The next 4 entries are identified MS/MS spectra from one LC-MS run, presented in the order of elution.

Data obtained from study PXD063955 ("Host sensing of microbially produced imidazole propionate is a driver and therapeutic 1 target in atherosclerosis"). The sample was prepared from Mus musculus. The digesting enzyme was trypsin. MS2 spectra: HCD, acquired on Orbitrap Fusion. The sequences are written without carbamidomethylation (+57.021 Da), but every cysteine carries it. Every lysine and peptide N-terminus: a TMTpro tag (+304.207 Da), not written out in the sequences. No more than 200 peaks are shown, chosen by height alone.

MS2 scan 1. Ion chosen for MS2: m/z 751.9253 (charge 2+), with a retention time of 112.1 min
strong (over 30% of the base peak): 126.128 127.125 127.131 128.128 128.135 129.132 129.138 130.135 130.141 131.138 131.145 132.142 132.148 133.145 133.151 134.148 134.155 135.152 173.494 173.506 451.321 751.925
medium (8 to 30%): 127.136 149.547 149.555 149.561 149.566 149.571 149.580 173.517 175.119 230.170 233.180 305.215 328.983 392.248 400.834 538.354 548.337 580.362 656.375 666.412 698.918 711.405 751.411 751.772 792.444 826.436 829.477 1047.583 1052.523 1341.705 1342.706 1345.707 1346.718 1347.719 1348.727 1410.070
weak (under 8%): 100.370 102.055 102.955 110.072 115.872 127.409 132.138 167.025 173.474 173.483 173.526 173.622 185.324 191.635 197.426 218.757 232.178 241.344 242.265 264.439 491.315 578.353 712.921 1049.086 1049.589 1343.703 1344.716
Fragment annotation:
y1 +K: 451.32
y2 +E: 580.36
y3 +M: 711.41
y4 +D: 826.44
b1 +S: 392.25
b2 +V: 491.32
b3 +S: 578.35
b5 +VD: 792.44
b7 +ME: 1052.52
prec(2+): 751.93
Imm-E: 102.06
whole tag: 305.22
reporter ion: 126.13
reporter ion: 127.13
reporter ion: 127.13
reporter ion: 127.14
reporter ion: 128.13
reporter ion: 128.14
reporter ion: 129.13
reporter ion: 129.14
reporter ion: 130.14
reporter ion: 130.14
reporter ion: 131.14
reporter ion: 131.15
reporter ion: 132.14
reporter ion: 132.14
reporter ion: 132.15
reporter ion: 133.15
reporter ion: 133.15
reporter ion: 134.15
reporter ion: 134.16
reporter ion: 135.15
Best hit: SVSVDMEK, confident, 99%
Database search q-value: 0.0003 | Protein: Dystonin (Dst, Q91ZU6) | Residues: 5912-5919 | Stretches of unproven order: none

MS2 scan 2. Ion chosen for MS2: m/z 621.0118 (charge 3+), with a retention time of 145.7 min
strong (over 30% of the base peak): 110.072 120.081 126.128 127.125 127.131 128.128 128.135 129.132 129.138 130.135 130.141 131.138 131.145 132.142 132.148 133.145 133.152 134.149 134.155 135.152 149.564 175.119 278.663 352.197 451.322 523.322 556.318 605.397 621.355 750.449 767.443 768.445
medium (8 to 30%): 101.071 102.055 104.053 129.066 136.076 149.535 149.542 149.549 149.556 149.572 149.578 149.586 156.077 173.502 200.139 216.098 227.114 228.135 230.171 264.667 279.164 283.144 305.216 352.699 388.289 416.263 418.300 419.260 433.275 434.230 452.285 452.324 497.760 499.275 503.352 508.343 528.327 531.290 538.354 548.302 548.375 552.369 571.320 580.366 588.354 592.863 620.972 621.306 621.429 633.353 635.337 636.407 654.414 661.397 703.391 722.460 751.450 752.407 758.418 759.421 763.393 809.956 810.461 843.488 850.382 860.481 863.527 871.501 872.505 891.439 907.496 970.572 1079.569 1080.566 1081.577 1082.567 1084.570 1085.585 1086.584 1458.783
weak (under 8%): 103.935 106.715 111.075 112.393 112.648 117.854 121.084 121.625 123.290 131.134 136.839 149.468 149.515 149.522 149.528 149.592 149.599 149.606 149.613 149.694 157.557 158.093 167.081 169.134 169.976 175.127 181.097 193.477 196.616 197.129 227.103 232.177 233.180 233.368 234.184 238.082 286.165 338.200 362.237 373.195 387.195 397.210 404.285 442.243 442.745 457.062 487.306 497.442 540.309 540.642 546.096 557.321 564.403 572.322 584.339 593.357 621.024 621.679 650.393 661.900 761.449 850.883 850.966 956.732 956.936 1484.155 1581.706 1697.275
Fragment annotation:
y1 +R: 175.12
y3 +QL: 416.26
y4 +D: 531.29
y6 +NI: 758.42
y7 +I: 871.50
y8 +V: 970.57
b1 +G: 362.24
b2 +A: 433.28
b3 +D: 548.30
b4 +S: 635.34
b5 +Q: 763.39
y1-17: 158.09
b8-17: 1086.58
Imm-Q: 101.07
whole tag: 305.22
reporter ion: 126.13
reporter ion: 127.13
reporter ion: 127.13
reporter ion: 128.13
reporter ion: 128.14
reporter ion: 129.13
reporter ion: 129.14
reporter ion: 130.14
reporter ion: 130.14
reporter ion: 131.13
reporter ion: 131.14
reporter ion: 131.15
reporter ion: 132.14
reporter ion: 132.15
reporter ion: 133.15
reporter ion: 133.15
reporter ion: 134.15
reporter ion: 134.16
reporter ion: 135.15
y6 isotope: 759.42
y7 isotope: 872.51
Best hit: GADSQQVINIDQLR, probable, 90%
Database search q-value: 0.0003 | Protein: Glutamyl-tRNA(Gln) amidotransferase subunit B, mitochondrial (Gatb, Q99JT1) | Residues: 357-370 | Stretches of unproven order: N9-I10, Q12-L13

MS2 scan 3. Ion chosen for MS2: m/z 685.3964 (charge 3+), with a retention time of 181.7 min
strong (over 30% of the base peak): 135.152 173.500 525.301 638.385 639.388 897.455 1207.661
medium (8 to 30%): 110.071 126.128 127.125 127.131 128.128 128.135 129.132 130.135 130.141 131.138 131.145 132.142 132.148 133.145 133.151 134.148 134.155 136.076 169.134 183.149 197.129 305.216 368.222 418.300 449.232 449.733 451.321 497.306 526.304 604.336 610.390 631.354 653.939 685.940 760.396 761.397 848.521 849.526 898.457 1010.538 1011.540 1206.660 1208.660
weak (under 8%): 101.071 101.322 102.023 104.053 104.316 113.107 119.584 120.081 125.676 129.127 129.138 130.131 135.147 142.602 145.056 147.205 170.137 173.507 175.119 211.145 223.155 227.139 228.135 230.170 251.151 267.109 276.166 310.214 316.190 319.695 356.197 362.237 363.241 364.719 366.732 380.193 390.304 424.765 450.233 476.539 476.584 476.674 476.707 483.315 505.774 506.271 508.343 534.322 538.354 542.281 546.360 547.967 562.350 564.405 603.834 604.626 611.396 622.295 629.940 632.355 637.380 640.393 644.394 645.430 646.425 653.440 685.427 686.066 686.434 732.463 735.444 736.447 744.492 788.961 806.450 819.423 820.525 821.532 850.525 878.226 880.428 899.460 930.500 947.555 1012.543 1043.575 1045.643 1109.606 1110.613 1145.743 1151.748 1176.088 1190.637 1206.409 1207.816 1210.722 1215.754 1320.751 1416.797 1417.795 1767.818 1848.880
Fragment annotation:
y1 +R: 175.12
y2 +T: 276.17
y5 +QNI: 631.35
y6 +E: 760.40
y7 +H: 897.46
y7(2+): 449.23
y8 +I: 1010.54
y8(2+): 505.77
y9 +V: 1109.61
y10 +P: 1206.66
y10(2+): 603.83
y12 +PI: 1416.80
b1 +G: 362.24
b2 +Y: 525.30
b3 +I: 638.39
b4 +P: 735.44
b5 +I: 848.52
y7-17: 880.43
a2: 497.31
a3: 610.39
a5: 820.53
int. PV-28: 169.13
int. IP-28: 183.15
int. PV: 197.13
int. IP: 211.15
int. IH-28: 223.16
int. NI: 228.14
int. IH: 251.15
int. HE: 267.11
int. IPV: 310.21
int. IHE: 380.19
Imm-Q: 101.07
Imm-H: 110.07
Imm-Y: 136.08
whole tag: 305.22
reporter ion: 126.13
reporter ion: 127.13
reporter ion: 127.13
reporter ion: 128.13
reporter ion: 128.14
reporter ion: 129.13
reporter ion: 129.13
reporter ion: 129.14
reporter ion: 130.13
reporter ion: 130.14
reporter ion: 130.14
reporter ion: 131.14
reporter ion: 131.15
reporter ion: 132.14
reporter ion: 132.15
reporter ion: 133.15
reporter ion: 133.15
reporter ion: 134.15
reporter ion: 134.16
reporter ion: 135.15
reporter ion: 135.15
int. PV-28 isotope: 170.14
b1 isotope: 363.24
y7(2+) isotope: 449.73
y7(2+) 2nd isotope: 450.23
y8(2+) isotope: 506.27
b2 isotope: 526.30
y10(2+) isotope: 604.34
a3 isotope: 611.40
y5 isotope: 632.36
b3 isotope: 639.39
b3 2nd isotope: 640.39
b4 isotope: 736.45
y6 isotope: 761.40
a5 isotope: 821.53
b5 isotope: 849.53
b5 2nd isotope: 850.53
y7 isotope: 898.46
y7 2nd isotope: 899.46
y8 isotope: 1011.54
y8 2nd isotope: 1012.54
y9 isotope: 1110.61
y12 isotope: 1417.80
Best hit: GYIPIPVIHEQNITR, probable, 90%
Stretches of unproven order: Q11-I13

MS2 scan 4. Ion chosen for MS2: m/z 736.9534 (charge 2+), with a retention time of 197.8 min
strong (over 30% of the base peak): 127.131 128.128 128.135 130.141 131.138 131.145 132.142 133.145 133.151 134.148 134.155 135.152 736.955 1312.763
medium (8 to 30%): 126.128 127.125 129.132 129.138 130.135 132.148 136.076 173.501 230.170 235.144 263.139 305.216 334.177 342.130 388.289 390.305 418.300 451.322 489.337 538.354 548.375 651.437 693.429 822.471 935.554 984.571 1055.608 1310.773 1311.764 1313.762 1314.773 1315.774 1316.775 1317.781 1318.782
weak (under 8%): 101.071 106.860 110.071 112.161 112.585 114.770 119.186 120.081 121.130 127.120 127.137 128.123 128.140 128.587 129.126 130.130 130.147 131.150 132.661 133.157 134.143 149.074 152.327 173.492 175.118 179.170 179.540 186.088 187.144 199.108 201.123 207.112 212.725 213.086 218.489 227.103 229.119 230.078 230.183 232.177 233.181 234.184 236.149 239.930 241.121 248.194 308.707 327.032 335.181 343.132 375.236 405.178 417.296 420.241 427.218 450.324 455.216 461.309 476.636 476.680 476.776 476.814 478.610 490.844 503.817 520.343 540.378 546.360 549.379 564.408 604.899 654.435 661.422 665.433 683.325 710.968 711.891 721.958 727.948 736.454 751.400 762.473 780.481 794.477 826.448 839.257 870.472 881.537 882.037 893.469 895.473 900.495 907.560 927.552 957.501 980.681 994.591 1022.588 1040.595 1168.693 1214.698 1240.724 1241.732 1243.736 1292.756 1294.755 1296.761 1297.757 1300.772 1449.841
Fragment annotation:
y1 +K: 451.32
y2 +S: 538.35
y3 +L: 651.44
y4 +E: 780.48
y5 +F: 927.55
y6 +G: 984.57
y7 +A: 1055.61
b1 +L: 418.30
b2 +A: 489.34
b3 +G: 546.36
b4 +F: 693.43
b5 +E: 822.47
b6 +L: 935.55
b7 +S: 1022.59
y2-18: 520.34
y4-18: 762.47
a1: 390.31
a4: 665.43
a5: 794.48
a6: 907.56
a7: 994.59
prec-18(2+): 727.95
prec(2+): 736.96
int. AGFE: 405.18
Imm-F: 120.08
whole tag: 305.22
reporter ion: 126.13
reporter ion: 127.12
reporter ion: 127.13
reporter ion: 127.13
reporter ion: 127.14
reporter ion: 128.12
reporter ion: 128.13
reporter ion: 128.14
reporter ion: 128.14
reporter ion: 129.13
reporter ion: 129.13
reporter ion: 129.14
reporter ion: 130.13
reporter ion: 130.14
reporter ion: 130.14
reporter ion: 130.15
reporter ion: 131.14
reporter ion: 131.15
reporter ion: 131.15
reporter ion: 132.14
reporter ion: 132.15
reporter ion: 133.15
reporter ion: 133.15
reporter ion: 133.16
reporter ion: 134.14
reporter ion: 134.15
reporter ion: 134.16
reporter ion: 135.15
Best hit: LAGFELSK, confident, 99%
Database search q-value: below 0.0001 | Protein: Mixed lineage kinase domain-like protein (Mlkl, Q9D2Y4) | Residues: 334-341 | Stretches of unproven order: none